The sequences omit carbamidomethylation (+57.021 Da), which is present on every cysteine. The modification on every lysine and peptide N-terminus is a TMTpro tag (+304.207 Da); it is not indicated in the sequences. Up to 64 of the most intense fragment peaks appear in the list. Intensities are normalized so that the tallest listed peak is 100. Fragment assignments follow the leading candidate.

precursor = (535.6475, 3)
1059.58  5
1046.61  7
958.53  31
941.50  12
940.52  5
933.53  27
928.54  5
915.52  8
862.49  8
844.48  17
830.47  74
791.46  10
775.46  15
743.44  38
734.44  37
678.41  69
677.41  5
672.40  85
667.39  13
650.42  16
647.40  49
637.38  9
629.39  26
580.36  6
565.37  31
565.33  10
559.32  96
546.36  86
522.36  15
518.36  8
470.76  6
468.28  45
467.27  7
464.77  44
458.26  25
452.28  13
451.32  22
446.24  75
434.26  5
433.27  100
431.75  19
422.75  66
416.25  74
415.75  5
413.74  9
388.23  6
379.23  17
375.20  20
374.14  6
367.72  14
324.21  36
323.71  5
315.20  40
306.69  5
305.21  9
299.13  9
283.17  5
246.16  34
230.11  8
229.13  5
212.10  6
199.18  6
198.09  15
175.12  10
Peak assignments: 175.12 = y1, 246.16 = y2, 375.20 = y3, 446.24 = y4, 559.32 = y5, 672.40 = y6, 743.44 = y7, 830.47 = y8, 958.53 = y9, 1059.58 = y10, 433.27 = b1, 546.36 = b2, 647.40 = b3, 775.46 = b4, 862.49 = b5, 933.53 = b6, 1046.61 = b7, 229.13 = y2-17, 940.52 = y9-18, 941.50 = y9-17, 470.76 = y9-18^2, 629.39 = b3-18, 844.48 = b5-18, 915.52 = b6-18, 518.36 = a2, 212.10 = internal-TQ-18, 230.11 = internal-TQ, 305.21 = whole tag
Proposed sequence: QITQSALLAEAR, probability 99%
Elemental formula: C63[13C]7H122N18[15N]2O22
Error: -0.7 ppm
Explained intensity: 55%
Observed mass: 1603.921 Da
Residues the ladder does not order: none

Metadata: Derived from Homo sapiens. Cell pellets lysed in NP-40 buffer with protease and phosphatase inhibitors; 50 µg protein trypsin-digested, TMTpro labelled, fractionated, and analysed on an Orbitrap Fusion Lumos with MS2 acquisition. Recorded for this sample: strain: GSC456; material: glioblastoma stem cells; health: glioblastoma; fraction: 04. Protease for the digest: trypsin. MS instrument: Orbitrap Fusion Lumos | fragmentation: HCD.